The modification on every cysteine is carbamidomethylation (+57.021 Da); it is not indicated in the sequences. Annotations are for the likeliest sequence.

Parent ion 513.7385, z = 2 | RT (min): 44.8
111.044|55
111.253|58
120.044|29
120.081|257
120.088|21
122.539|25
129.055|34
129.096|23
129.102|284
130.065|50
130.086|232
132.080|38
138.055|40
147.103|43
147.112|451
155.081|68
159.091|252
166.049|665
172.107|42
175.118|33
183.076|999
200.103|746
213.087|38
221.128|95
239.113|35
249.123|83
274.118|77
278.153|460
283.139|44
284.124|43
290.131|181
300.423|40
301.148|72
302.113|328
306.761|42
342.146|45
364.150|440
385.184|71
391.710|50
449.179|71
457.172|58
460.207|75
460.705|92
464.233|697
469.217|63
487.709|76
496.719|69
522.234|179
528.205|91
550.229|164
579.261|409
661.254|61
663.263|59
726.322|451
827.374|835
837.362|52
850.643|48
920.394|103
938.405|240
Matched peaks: 147.112 y1; 278.153 y2; 464.233 y3; 579.261 y4; 290.131 y4^2+; 726.322 y5; 827.374 y6; 200.103 b2; 301.148 b3; 129.102 y1-18; 130.086 y1-17; 938.405 y7-17; 469.217 y7-18^2+; 183.076 b2-17; 283.139 b3-18; 284.124 b3-17; 172.107 a2; 221.128 int(TF-28); 249.123 int(TF); 274.118 int(DW-28); 302.113 int(DW); 364.150 int(TFD); 449.179 int(FDW); 550.229 int(TFDW); 120.081 imm(F); 159.091 imm(W)
Candidate: AQTFDWMK
ID confidence: firm
Modified residues: none | Precursor mass error: -1.6 ppm | Explained intensity: 76% | Taxon: Homo sapiens | Stretches of unproven order: A1-Q2

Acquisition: The analysed material came from Homo sapiens. Fragmentation technique: HCD.